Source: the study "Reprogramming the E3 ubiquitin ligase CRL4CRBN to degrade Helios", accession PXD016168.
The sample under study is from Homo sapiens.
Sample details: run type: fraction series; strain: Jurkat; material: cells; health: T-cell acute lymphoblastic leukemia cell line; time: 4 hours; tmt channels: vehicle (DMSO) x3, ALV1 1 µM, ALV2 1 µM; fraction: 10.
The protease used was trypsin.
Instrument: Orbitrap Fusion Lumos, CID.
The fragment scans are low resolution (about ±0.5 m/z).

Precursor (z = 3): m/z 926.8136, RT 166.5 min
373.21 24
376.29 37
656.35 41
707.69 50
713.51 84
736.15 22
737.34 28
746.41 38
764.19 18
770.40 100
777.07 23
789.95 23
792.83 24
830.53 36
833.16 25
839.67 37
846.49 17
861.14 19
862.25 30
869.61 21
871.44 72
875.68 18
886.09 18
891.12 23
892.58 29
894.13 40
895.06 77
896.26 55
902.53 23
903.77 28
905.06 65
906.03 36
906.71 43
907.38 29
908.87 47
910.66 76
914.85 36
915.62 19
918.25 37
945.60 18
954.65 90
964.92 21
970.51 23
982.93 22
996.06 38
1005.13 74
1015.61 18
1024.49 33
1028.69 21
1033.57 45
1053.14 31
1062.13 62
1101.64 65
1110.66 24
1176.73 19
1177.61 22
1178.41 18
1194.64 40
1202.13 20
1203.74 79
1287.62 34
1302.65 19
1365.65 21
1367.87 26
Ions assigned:
| m/z | ion |
|---|---|
| 373.21 | y3+ +PTR |
| 656.35 | y5+ +PW |
| 713.51 | y6+ +G |
| 770.40 | y7+ +G |
| 871.44 | y8+ +T |
| 970.51 | y9+ +V |
| 1101.64 | y10+ +M |
| 1287.62 | y12+ +SV |
| 792.83 | y15++ +PSI |
| 1194.64 | b12+ |
| 746.41 | b15++ +PSI |
| 789.95 | b16++ +S |
| 839.67 | b17++ +V |
| 905.06 | b18++ +M |
| 954.65 | b19++ +V |
| 1005.13 | b20++ +T |
| 1033.57 | b21++ +G |
| 1062.13 | b22++ +G |
| 1110.66 | b23++ +P |
| 1203.74 | b24++ +W |
| 1177.61 | b12-NH3+ |
| 945.60 | b19-H2O++ |
| 1302.65 | b26++ or y26-H2O++ |
| 1178.41 | b12-NH3+ isotope |
Rank 1: RLTGPGLSEGPEPSISVMVTGGPWPTR - 0.99
Molecular formula: C122H196N34O38S
Error: +0.7 ppm
Share of listed intensity explained: 48%
Bond coverage: 11 of 26
Protein: Marginal zone B- and B1-cell-specific protein (MZB1, Q8WU39)
Residues: 112-138
Observed mass: 2777.419 Da